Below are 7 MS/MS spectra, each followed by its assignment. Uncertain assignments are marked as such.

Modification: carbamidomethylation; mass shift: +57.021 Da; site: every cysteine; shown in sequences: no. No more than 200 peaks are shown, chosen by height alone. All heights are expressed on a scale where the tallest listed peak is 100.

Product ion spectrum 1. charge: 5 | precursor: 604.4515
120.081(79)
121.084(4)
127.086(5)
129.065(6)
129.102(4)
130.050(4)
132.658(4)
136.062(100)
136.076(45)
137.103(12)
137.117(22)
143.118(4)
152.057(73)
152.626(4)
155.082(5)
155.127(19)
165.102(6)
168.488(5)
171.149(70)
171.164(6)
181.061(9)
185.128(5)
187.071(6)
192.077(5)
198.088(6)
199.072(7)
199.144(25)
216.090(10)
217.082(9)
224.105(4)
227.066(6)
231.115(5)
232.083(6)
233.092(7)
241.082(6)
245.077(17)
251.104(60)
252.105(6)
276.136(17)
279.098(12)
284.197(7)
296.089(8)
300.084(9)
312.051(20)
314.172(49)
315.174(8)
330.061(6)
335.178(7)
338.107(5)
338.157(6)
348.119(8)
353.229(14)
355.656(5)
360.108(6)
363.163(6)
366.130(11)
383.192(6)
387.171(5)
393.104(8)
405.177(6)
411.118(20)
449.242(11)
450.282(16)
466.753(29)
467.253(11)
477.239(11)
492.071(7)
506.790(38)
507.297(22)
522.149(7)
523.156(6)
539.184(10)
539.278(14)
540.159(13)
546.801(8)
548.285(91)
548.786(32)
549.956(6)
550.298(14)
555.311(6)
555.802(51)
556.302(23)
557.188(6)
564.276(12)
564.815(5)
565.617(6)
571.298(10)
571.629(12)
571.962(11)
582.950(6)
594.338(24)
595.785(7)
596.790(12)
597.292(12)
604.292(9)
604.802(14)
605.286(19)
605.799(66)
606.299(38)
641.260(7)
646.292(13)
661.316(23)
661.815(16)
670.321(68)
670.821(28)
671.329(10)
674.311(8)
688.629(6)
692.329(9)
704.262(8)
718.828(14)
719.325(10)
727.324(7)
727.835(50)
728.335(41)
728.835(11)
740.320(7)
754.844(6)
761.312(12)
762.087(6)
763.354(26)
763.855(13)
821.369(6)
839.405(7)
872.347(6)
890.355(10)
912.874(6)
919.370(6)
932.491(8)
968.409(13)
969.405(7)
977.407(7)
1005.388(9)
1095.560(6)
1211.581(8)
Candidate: VVDYSQFQES[Phospho]DDADEDYGR[Label:13C(6)15N(4)]DSGPPTK[Label:13C(6)15N(2)] (prob. 0.99)
Chemical formula: C111[13C]12H179N26[15N]6O54P
Matched peaks:
  120.081 y2-NH3²⁺
  127.086 int GP-CO
  136.076 imm Y
  137.117 y1-H2O
  155.082 int GP
  155.127 y1
  171.149 a2
  187.071 int DA
  199.144 b2
  217.082 int DE-CO
  227.066 int DE-H2O
  233.092 int YS-H2O
  245.077 int DE
  251.104 int YS
  252.105 int YS 13C
  276.136 int QF
  279.098 int DY
  314.172 b3
  315.174 b3 13C
  348.119 int DYS-H2O
  353.229 y3
  360.108 int DED
  363.163 int SQF
  366.130 int DYS
  387.171 int FQE-H2O
  405.177 int FQE
  449.242 a4
  450.282 y4
  466.753 y9²⁺
  467.253 y9²⁺ 13C
  477.239 b4
  539.278 y10-H2O²⁺
  548.285 y10²⁺
  548.786 y10²⁺ 13C
  564.276 b5
  594.338 y6
  596.790 y11-H2O²⁺
  597.292 y11-H2O²⁺ 13C
  661.316 y12-H2O²⁺
  661.815 y12-H2O²⁺ 13C
  670.321 y12²⁺
  670.821 y12²⁺ 13C
  671.329 y12²⁺ 13C2
  674.311 b6-H2O
  692.329 b6
  718.828 y13-H2O²⁺
  719.325 y13-H2O²⁺ 13C
  727.835 y13²⁺
  728.335 y13²⁺ 13C
  728.835 y13²⁺ 13C2
  754.844 y14-NH3²⁺
  763.354 y14²⁺
  763.855 y14²⁺ 13C
  839.405 b7
  932.491 y9
  977.407 y18-H3PO4²⁺
  1095.560 y10

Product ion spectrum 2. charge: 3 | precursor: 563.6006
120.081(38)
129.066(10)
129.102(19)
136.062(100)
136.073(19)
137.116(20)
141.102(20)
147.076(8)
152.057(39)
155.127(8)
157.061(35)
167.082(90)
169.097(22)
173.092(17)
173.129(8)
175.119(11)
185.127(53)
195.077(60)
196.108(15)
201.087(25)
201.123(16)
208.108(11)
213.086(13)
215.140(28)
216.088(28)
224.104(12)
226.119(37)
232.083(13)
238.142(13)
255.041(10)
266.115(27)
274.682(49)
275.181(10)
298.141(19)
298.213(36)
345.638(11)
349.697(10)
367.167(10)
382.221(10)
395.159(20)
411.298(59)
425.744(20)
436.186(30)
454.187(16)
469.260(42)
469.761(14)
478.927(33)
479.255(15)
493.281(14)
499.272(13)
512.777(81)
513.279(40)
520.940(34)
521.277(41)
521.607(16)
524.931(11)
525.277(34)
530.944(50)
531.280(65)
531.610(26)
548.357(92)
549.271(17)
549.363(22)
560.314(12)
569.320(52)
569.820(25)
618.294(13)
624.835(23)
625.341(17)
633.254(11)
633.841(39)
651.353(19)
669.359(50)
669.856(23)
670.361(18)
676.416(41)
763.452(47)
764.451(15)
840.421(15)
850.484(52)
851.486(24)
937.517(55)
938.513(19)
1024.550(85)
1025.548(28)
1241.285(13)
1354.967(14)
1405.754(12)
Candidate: SS[Phospho]PAELSSSSQHLLR[Label:13C(6)15N(4)] (prob. 0.55) or S[Phospho]SPAELSSSSQHLLR[Label:13C(6)15N(4)] (prob. 0.40)
Matched peaks for the leading candidate:
  141.102 int PA-CO
  157.061 b2-H3PO4
  169.097 int PA
  173.092 int AE-CO
  173.129 int LS-CO
  185.127 y1
  201.087 int AE
  201.123 int LS
  255.041 b2
  274.682 y4²⁺
  275.181 y4²⁺ 13C
  298.141 int PAE
  298.213 y2
  411.298 y3
  425.744 y7²⁺
  469.260 y8²⁺
  469.761 y8²⁺ 13C
  478.927 y13³⁺
  479.255 y13³⁺ 13C
  512.777 y9²⁺
  513.279 y9²⁺ 13C
  530.944 precursor-H3PO4³⁺
  531.280 precursor-H3PO4³⁺ 13C
  531.610 precursor-H3PO4³⁺ 13C2
  548.357 y4
  549.363 y4 13C
  560.314 y10-H2O²⁺
  569.320 y10²⁺
  569.820 y10²⁺ 13C
  624.835 y11-H2O²⁺
  625.341 y11-H2O²⁺ 13C
  633.841 y11²⁺
  669.359 y12²⁺
  669.856 y12²⁺ 13C
  670.361 y12²⁺ 13C2
  676.416 y5
  763.452 y6
  764.451 y6 13C
  850.484 y7
  851.486 y7 13C
  937.517 y8
  938.513 y8 13C
  1024.550 y9
  1025.548 y9 13C

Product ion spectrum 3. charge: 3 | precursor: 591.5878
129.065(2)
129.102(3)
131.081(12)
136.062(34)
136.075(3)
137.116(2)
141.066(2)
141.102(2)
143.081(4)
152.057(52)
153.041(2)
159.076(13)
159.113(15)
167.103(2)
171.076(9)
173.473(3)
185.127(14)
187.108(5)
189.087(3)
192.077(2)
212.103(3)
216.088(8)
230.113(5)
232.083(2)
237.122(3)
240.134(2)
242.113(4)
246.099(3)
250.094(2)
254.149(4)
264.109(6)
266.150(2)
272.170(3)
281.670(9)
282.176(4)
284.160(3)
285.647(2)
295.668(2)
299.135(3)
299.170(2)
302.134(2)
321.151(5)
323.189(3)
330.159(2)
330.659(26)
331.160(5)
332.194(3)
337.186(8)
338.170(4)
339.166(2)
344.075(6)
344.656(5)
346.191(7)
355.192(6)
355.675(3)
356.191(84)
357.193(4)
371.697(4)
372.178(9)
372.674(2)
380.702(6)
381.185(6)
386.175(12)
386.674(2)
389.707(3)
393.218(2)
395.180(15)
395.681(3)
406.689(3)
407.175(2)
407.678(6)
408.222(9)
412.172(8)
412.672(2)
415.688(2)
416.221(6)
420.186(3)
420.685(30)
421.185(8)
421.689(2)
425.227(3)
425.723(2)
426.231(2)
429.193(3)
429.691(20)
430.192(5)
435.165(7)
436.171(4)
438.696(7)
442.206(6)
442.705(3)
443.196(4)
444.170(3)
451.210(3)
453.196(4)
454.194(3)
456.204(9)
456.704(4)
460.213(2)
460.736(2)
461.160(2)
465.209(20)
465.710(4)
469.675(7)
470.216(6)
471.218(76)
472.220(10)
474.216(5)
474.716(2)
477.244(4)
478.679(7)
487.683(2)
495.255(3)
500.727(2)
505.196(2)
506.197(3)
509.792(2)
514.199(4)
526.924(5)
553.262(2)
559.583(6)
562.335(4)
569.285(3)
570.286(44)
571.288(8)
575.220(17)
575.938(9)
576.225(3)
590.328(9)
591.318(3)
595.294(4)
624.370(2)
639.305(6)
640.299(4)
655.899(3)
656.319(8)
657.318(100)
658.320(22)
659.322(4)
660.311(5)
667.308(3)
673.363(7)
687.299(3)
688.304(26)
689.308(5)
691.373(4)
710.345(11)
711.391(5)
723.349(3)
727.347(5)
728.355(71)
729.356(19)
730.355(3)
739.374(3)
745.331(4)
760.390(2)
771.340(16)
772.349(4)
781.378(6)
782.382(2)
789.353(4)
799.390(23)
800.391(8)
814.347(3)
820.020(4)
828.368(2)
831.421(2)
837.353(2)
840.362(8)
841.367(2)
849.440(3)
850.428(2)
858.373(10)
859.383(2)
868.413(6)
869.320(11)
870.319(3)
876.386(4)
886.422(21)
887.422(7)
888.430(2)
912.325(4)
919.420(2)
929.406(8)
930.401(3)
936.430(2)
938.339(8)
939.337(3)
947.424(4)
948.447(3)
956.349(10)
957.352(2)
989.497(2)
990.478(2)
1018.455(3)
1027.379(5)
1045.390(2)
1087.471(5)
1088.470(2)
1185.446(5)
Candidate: S[Phospho]R[Label:13C(6)15N(4)]TAS[Phospho]LTSAASVDGNR[Label:13C(6)15N(4)] (prob. 0.50) or SR[Label:13C(6)15N(4)]T[Phospho]AS[Phospho]LTSAASVDGNR[Label:13C(6)15N(4)] (prob. 0.50)
Matched peaks for the leading candidate:
  131.081 int SA-CO
  141.066 int SA-H2O
  143.081 int AA
  159.076 int SA
  159.113 int SV-CO
  171.076 int TS-H2O
  185.127 y1
  187.108 int SV
  189.087 int TS
  212.103 int SAA-H2O
  230.113 int SAA
  285.647 y5²⁺
  299.170 y2
  302.134 int SVD
  331.160 int TSAA
  337.186 b3-H3PO4
  339.166 y3-NH3
  344.656 b6-H3PO4²⁺
  355.675 y7-H2O²⁺
  356.191 y3
  357.193 y3 13C
  395.180 b7-H3PO4²⁺
  395.681 b7-H3PO4²⁺ 13C
  408.222 b4-H3PO4
  435.165 b3
  436.171 b3 13C
  438.696 b8-H3PO4²⁺
  444.170 b7²⁺
  471.218 y4
  472.220 y4 13C
  474.216 b9-H3PO4²⁺
  474.716 b9-H3PO4²⁺ 13C
  478.679 b8-H2O²⁺
  487.683 b8²⁺
  506.197 b4
  514.199 b9-H2O²⁺
  553.262 y5-NH3
  570.286 y5
  571.288 y5 13C
  575.220 b5-H3PO4
  576.225 b5-H3PO4 13C
  639.305 y6-H2O
  640.299 y6-H2O 13C
  657.318 y6
  658.320 y6 13C
  659.322 y6 13C2
  688.304 b6-H3PO4
  689.308 b6-H3PO4 13C
  710.345 y7-H2O
  728.355 y7
  729.356 y7 13C
  730.355 y7 13C2
  781.378 y8-H2O
  782.382 y8-H2O 13C
  789.353 b7-H3PO4
  799.390 y8
  800.391 y8 13C
  868.413 y9-H2O
  869.320 b7-H2O
  870.319 b7-H2O 13C
  876.386 b8-H3PO4
  886.422 y9
  887.422 y9 13C
  888.430 y9 13C2
  947.424 b9-H3PO4
  956.349 b8-H2O
  957.352 b8-H2O 13C
  1018.455 b10-H3PO4
  1027.379 b9-H2O
  1045.390 b9
  1185.446 b11-H2O

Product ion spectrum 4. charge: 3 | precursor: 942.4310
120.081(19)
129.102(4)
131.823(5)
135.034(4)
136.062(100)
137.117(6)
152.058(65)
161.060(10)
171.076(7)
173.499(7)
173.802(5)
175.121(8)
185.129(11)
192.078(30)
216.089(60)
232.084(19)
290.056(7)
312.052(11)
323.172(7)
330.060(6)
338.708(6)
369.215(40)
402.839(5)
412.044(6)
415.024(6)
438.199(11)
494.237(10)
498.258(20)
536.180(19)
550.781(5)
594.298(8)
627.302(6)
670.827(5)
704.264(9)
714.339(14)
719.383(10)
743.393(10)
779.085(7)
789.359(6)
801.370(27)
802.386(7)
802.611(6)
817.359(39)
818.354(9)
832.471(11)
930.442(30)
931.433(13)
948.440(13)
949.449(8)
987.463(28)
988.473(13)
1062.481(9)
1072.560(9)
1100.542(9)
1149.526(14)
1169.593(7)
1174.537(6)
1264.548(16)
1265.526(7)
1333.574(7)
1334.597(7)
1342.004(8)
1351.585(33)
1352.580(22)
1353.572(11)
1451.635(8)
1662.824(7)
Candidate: R[Label:13C(6)15N(4)]S[Phospho]SDPALIGLSTSVSDSNFSSEEPSR[Label:13C(6)15N(4)] (prob. 0.55) or R[Label:13C(6)15N(4)]SS[Phospho]DPALIGLSTSVSDSNFSSEEPSR[Label:13C(6)15N(4)] (prob. 0.40)
Matched peaks for the leading candidate:
  120.081 imm F
  185.129 y1
  323.172 b3-H3PO4
  369.215 y3
  438.199 b4-H3PO4
  494.237 b9²⁺
  498.258 y4
  536.180 b4
  550.781 b10²⁺
  594.298 b11²⁺
  627.302 y5
  704.264 b6
  714.339 y6
  719.383 b7-H3PO4
  789.359 a7
  801.370 y7
  802.386 y23³⁺
  817.359 b7
  818.354 b7 13C
  832.471 b8-H3PO4
  930.442 b8
  931.433 b8 13C
  948.440 y8
  949.449 y8 13C
  987.463 b9
  988.473 b9 13C
  1062.481 y9
  1072.560 a10
  1100.542 b10
  1149.526 y10
  1169.593 b11-H2O
  1264.548 y11
  1333.574 y12-H2O
  1334.597 y12-H2O 13C
  1351.585 y12
  1352.580 y12 13C
  1353.572 y12 13C2

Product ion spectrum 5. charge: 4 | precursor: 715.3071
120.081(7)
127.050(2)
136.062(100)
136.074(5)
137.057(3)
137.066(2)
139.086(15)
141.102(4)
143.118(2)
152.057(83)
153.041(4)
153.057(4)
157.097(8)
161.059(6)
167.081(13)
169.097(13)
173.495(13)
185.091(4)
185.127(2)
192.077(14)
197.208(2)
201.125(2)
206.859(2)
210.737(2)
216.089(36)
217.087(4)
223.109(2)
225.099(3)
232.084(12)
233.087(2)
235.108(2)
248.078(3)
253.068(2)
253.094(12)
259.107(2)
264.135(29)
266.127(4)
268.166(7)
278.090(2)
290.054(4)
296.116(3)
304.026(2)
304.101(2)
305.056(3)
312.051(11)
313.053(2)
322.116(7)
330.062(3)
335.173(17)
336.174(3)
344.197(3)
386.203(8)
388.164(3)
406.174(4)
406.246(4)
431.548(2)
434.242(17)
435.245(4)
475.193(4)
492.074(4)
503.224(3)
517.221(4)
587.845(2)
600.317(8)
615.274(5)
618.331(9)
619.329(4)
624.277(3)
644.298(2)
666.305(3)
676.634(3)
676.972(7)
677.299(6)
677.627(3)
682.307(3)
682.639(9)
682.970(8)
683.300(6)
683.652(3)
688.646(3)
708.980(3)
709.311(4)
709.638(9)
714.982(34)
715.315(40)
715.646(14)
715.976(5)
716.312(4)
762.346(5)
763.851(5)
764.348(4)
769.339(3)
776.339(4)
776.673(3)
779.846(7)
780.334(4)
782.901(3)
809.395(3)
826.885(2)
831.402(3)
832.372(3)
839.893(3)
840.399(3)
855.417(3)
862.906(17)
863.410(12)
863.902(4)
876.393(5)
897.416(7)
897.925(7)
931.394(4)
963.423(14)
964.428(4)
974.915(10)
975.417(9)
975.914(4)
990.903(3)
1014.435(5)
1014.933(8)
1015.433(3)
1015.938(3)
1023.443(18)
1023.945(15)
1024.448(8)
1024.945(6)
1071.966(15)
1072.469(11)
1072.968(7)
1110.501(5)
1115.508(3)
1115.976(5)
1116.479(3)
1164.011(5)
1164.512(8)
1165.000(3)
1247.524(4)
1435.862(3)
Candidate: S[Phospho]PPAVPSPPSSTDHSSHFSNFNDNSR[Label:13C(6)15N(4)] (prob. 0.99)
Chemical formula: C111[13C]6H171N32[15N]4O46P
Matched peaks:
  120.081 imm F
  167.081 b2-H3PO4
  185.091 y3-NH3²⁺
  185.127 y1
  264.135 b3-H3PO4
  268.166 int PAV
  335.173 b4-H3PO4
  336.174 b4-H3PO4 13C
  386.203 y3
  434.242 b5-H3PO4
  435.245 b5-H3PO4 13C
  615.274 y5
  618.331 b7-H3PO4
  619.329 b7-H3PO4 13C
  624.277 y10²⁺
  682.639 y18³⁺
  682.970 y18³⁺ 13C
  683.300 y18³⁺ 13C2
  715.315 precursor⁴⁺
  762.346 y6
  776.339 y21³⁺
  776.673 y21³⁺ 13C
  779.846 y13²⁺
  876.393 y7
  931.394 y16²⁺
  963.423 y8
  964.428 y8 13C
  974.915 y17²⁺
  975.417 y17²⁺ 13C
  975.914 y17²⁺ 13C2
  1014.435 y18-H2O²⁺
  1014.933 y18-NH3²⁺
  1015.433 y18-NH3²⁺ 13C
  1015.938 y18-NH3²⁺ 13C2
  1023.443 y18²⁺
  1023.945 y18²⁺ 13C
  1024.448 y18²⁺ 13C2
  1024.945 y18²⁺ 13C3
  1071.966 y19²⁺
  1072.469 y19²⁺ 13C
  1072.968 y19²⁺ 13C2
  1110.501 y9
  1115.508 y20²⁺
  1164.011 y21²⁺
  1164.512 y21²⁺ 13C
  1165.000 y21²⁺ 13C2
  1247.524 y10

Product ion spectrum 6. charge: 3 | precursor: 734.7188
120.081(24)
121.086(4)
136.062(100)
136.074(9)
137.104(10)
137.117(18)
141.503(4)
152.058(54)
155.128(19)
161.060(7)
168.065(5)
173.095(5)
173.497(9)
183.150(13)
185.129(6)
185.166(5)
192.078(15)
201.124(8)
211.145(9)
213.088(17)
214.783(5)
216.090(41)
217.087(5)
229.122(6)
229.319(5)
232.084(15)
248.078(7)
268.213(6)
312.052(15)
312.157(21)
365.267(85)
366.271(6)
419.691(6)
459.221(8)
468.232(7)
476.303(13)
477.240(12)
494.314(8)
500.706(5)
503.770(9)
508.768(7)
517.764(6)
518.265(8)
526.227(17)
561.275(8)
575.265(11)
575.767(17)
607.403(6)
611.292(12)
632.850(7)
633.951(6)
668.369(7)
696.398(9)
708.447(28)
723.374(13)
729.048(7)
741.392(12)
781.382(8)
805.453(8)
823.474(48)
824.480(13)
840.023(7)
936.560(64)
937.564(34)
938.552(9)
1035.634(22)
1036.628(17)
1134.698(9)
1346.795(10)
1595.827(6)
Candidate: QSS[Phospho]VK[Label:13C(6)15N(2)]HTPDVVLDTLEPLK[Label:13C(6)15N(2)] (prob. 0.40) or QS[Phospho]SVK[Label:13C(6)15N(2)]HTPDVVLDTLEPLK[Label:13C(6)15N(2)] (prob. 0.30) or QSSVK[Label:13C(6)15N(2)]HT[Phospho]PDVVLDTLEPLK[Label:13C(6)15N(2)] (prob. 0.30)
Matched peaks for the leading candidate:
  137.117 y1-H2O
  155.128 y1
  183.150 int PL-CO
  201.124 int LD-CO
  211.145 int PL
  213.088 int PD
  217.087 int DT
  229.122 int LD
  268.213 y2
  312.157 int PDV
  365.267 y3
  366.271 y3 13C
  419.691 b7-H2O²⁺
  459.221 int DTLE
  468.232 b8-H2O²⁺
  476.303 y4-H2O
  494.314 y4
  526.227 b9-NH3²⁺
  575.265 b10-H2O²⁺
  575.767 b10-NH3²⁺
  607.403 y5
  708.447 y6
  729.048 precursor-NH3³⁺
  805.453 y7-H2O
  823.474 y7
  824.480 y7 13C
  936.560 y8
  937.564 y8 13C
  1035.634 y9
  1036.628 y9 13C
  1134.698 y10
  1346.795 y12

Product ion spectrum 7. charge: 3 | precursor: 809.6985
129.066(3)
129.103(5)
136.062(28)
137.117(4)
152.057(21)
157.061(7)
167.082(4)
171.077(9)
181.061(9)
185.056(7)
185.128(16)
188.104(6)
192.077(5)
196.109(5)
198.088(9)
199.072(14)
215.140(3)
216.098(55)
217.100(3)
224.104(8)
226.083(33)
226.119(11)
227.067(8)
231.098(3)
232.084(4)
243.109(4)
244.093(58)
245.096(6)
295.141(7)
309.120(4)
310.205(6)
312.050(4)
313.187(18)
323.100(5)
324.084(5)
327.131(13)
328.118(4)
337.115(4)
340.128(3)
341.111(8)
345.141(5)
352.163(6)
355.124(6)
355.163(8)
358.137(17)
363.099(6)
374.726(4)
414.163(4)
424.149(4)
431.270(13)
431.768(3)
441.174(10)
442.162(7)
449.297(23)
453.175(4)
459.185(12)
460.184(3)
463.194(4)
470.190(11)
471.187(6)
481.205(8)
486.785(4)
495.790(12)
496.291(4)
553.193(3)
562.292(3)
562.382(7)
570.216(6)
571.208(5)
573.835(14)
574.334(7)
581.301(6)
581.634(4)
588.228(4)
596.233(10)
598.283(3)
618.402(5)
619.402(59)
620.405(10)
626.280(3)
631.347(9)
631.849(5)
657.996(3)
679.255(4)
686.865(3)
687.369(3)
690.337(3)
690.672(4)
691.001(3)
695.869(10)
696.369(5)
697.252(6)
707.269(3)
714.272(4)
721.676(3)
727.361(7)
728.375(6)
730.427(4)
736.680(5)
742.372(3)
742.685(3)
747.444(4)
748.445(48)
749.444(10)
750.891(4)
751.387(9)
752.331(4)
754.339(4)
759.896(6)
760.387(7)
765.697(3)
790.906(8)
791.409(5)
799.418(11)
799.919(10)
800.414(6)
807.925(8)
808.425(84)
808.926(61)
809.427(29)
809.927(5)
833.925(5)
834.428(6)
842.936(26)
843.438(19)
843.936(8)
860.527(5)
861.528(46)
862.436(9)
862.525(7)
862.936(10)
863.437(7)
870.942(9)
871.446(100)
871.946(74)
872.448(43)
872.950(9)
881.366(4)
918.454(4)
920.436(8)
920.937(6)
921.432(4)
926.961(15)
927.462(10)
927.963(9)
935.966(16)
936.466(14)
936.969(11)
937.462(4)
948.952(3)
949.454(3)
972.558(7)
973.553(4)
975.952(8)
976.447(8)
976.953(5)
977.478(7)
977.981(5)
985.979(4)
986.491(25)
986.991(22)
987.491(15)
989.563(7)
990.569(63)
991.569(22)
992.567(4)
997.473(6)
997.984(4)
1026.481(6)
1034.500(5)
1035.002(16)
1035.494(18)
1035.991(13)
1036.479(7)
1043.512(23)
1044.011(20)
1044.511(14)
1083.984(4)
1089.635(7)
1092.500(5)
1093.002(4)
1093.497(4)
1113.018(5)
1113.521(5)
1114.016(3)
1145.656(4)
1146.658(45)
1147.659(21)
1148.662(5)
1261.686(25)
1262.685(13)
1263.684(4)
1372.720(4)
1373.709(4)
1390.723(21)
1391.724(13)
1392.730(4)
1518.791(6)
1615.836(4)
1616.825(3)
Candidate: NENTEGS[Phospho]PQEDGVELEGLK[Label:13C(6)15N(2)]QR[Label:13C(6)15N(4)] (prob. 0.99)
Chemical formula: C82[13C]12H154N23[15N]6O43P
Matched peaks:
  185.128 y1
  216.098 a2
  217.100 a2 13C
  226.083 b2-H2O
  226.119 int PQ
  227.067 b2-NH3
  231.098 int TE
  244.093 b2
  245.096 b2 13C
  310.205 y5²⁺
  313.187 y2
  327.131 int ENT-H2O
  340.128 b3-H2O
  341.111 b3-NH3
  345.141 int ENT
  355.163 int PQE
  358.137 b3
  374.726 y6²⁺
  431.270 y7²⁺
  431.768 y7²⁺ 13C
  441.174 b4-H2O
  442.162 b4-NH3
  449.297 y3
  459.185 b4
  460.184 b4 13C
  470.190 int PQED
  471.187 int PQED 13C
  486.785 y8-H2O²⁺
  495.790 y8²⁺
  496.291 y8²⁺ 13C
  562.382 y4
  570.216 b5-H2O
  573.835 y10²⁺
  574.334 y10²⁺ 13C
  588.228 b5
  619.402 y5
  620.405 y5 13C
  626.280 int PQEDGV
  631.347 y11²⁺
  631.849 y11²⁺ 13C
  686.865 y12-H2O²⁺
  687.369 y12-H2O²⁺ 13C
  695.869 y12²⁺
  696.369 y12²⁺ 13C
  714.272 b7-H3PO4
  730.427 y6-H2O
  748.445 y6
  749.444 y6 13C
  750.891 y13-H2O²⁺
  751.387 y13-NH3²⁺
  759.896 y13²⁺
  760.387 y13²⁺ 13C
  799.418 y14-H2O²⁺
  799.919 y14-H2O²⁺ 13C
  800.414 y14-H2O²⁺ 13C2
  842.936 y15-H3PO4²⁺
  843.438 y15-H3PO4²⁺ 13C
  843.936 y15-H3PO4²⁺ 13C2
  861.528 y7
  862.525 y7 13C
  871.446 y16-H3PO4²⁺
  871.946 y16-H3PO4²⁺ 13C
  872.448 y16-H3PO4²⁺ 13C2
  872.950 y16-H3PO4²⁺ 13C3
  920.436 y16²⁺
  920.937 y16²⁺ 13C
  921.432 y16²⁺ 13C2
  935.966 y17-H3PO4²⁺
  936.466 y17-H3PO4²⁺ 13C
  936.969 y17-H3PO4²⁺ 13C2
  937.462 y17-H3PO4²⁺ 13C3
  972.558 y8-H2O
  973.553 y8-H2O 13C
  975.952 y17-H2O²⁺
  976.447 y17-H2O²⁺ 13C
  976.953 y17-H2O²⁺ 13C2
  986.491 y18-H3PO4²⁺
  986.991 y18-H3PO4²⁺ 13C
  987.491 y18-H3PO4²⁺ 13C2
  990.569 y8
  991.569 y8 13C
  992.567 y8 13C2
  1026.481 y18-H2O²⁺
  1043.512 y19-H3PO4²⁺
  1044.011 y19-H3PO4²⁺ 13C
  1044.511 y19-H3PO4²⁺ 13C2
  1083.984 y19-NH3²⁺
  1089.635 y9
  1092.500 y19²⁺
  1093.002 y19²⁺ 13C
  1093.497 y19²⁺ 13C2
  1146.658 y10
  1147.659 y10 13C
  1148.662 y10 13C2
  1261.686 y11
  1262.685 y11 13C
  1263.684 y11 13C2
  1372.720 y12-H2O
  1373.709 y12-H2O 13C
  1390.723 y12
  1391.724 y12 13C
  1392.730 y12 13C2
  1518.791 y13
  1615.836 y14
  1616.825 y14 13C

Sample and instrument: The biological material was derived from Homo sapiens. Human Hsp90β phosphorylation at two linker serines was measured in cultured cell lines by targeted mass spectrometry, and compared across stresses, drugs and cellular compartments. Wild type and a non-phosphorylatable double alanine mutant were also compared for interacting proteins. Measured on Orbitrap Fusion.